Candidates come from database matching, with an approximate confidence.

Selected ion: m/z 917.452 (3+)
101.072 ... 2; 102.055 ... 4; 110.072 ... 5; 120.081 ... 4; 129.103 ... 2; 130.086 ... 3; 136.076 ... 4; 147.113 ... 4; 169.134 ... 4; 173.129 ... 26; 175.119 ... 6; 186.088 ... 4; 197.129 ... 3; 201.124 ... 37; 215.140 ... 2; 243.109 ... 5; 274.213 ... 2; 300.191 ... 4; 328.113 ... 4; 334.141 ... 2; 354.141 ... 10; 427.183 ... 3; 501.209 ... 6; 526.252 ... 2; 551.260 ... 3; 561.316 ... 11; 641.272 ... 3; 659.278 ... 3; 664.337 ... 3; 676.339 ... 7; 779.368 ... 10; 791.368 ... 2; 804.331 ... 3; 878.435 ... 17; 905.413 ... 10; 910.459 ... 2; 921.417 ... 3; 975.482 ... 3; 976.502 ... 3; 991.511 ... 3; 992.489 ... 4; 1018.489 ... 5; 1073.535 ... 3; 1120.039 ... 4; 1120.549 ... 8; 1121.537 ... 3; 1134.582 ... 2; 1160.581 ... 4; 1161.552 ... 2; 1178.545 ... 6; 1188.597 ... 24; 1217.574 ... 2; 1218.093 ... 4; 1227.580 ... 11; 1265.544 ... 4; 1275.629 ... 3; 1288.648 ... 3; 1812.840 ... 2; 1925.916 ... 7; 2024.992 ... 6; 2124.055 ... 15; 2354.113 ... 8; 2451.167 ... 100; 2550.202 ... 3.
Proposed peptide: SLVPDDVVIRDYLSC[Carbamidomethyl]INDDTWVR
Probability correct: 0.99
Mods: carbamidomethylation on C15; Elemental formula: C120H188N32O40S; Protein match: Uncharacterized protein (Tb11.01.6510, Q381U7); Residues: 23-45; Organism: Trypanosoma brucei; Measured neutral mass: 2749.334 Da; Stretches of unproven order: S1-L2, R10-L13, T20-V22
Assignments: 175.119 y1, 561.316 y4, 676.339 y5, 791.368 y6, 905.413 y7, 1018.489 y8, 1178.545 y9, 1265.544 y10, 1812.840 y14, 1925.916 y15, 2024.992 y16, 2124.055 y17, 1120.039 y18++, 2354.113 y19, 2451.167 y20, 2550.202 y21, 1275.629 y21++, 201.124 b2, 300.191 b3, 1217.574 y20-NH3++, 173.129 a2, 169.134 VP-CO internal, 197.129 VP internal, 328.113 PDD internal, 427.183 VPDD internal, 526.252 PDDVV internal, 136.076 Imm-Y, 1120.549 y18++ isotope

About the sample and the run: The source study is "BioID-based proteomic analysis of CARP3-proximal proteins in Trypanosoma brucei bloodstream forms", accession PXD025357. Species sampled: Trypanosoma brucei. Experimental condition: material: cells; time: bloodstream form. Proteins were proteolysed with trypsin. MS used: Q Exactive. Processing: isotope clusters collapsed and converted to charge 1; other peaks left as measured.